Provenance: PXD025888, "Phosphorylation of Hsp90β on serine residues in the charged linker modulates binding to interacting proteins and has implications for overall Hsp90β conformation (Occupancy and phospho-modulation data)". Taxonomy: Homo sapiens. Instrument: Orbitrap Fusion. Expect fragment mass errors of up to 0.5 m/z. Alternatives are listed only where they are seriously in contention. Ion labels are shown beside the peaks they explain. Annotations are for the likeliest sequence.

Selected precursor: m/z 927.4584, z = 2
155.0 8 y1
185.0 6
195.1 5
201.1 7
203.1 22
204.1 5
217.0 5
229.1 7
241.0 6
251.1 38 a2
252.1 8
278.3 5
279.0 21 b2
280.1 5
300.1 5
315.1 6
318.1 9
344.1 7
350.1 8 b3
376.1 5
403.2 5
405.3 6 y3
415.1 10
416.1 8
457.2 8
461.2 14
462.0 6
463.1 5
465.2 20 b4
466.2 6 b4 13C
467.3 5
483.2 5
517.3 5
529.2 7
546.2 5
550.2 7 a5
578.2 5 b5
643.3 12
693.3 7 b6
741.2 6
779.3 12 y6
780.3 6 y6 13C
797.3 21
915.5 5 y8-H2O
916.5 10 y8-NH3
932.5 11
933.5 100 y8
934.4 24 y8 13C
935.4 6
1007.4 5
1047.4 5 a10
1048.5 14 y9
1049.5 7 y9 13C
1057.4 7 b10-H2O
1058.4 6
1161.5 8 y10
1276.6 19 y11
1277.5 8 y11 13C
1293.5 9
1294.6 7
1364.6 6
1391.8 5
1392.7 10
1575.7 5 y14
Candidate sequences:
1. FMADIDLDPGC[+57.0215]TLNK[+8.0142]K[+8.0142], probability 0.99
Error: -0.6 ppm; Explained intensity: 54%; Cleavages seen: 10 of 15; Organism: Homo sapiens